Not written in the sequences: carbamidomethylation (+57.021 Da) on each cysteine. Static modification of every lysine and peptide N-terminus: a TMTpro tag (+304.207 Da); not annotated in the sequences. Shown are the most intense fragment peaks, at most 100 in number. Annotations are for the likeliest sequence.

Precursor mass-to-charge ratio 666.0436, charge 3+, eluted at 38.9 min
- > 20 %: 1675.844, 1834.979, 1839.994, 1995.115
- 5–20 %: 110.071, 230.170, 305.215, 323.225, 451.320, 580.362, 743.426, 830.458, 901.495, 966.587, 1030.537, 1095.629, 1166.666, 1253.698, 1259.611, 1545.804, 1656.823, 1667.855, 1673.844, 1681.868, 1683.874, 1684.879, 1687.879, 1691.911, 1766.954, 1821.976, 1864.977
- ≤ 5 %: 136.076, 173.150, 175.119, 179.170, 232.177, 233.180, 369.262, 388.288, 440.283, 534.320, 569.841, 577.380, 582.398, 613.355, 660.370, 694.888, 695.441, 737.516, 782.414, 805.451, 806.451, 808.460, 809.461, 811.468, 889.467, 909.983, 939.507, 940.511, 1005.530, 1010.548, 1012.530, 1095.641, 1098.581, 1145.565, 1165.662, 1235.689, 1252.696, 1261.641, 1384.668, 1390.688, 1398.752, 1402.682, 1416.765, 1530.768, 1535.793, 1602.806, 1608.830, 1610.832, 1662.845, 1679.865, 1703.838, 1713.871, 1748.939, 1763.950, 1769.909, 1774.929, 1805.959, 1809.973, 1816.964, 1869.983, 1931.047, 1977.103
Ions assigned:
451.320 → y1
580.362 → y2
743.426 → y3
830.458 → y4
901.495 → y5
1030.537 → y6
1145.565 → y7
1259.611 → y8
737.516 → b1
369.262 → b1++
966.587 → b3
1095.629 → b4
1166.666 → b5
1253.698 → b6
1416.765 → b7
1545.804 → b8
1012.530 → y6-H2O
1235.689 → b6-H2O
1398.752 → b7-H2O
660.370 → p-NH3+++
136.076 → imm Y
305.215 → cleaved tag
Peptide matches:
#1 KNDEASYEK - confident, 99%
Formula: C69[13C]21H145N15[15N]6O28
Backbone bonds with an ion: 8 of 8
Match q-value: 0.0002
Order not fixed by the main ion series: none

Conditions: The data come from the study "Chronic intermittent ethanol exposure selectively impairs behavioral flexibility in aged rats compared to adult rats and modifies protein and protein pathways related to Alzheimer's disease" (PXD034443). Sample species: Rattus norvegicus. Sample details: material: hippocampus; time: young adult (8 weeks old at start); tmt mix: ethanol gavage and water gavage rats; fraction: 1. Digestion was done with trypsin. Recorded on Q Exactive HF.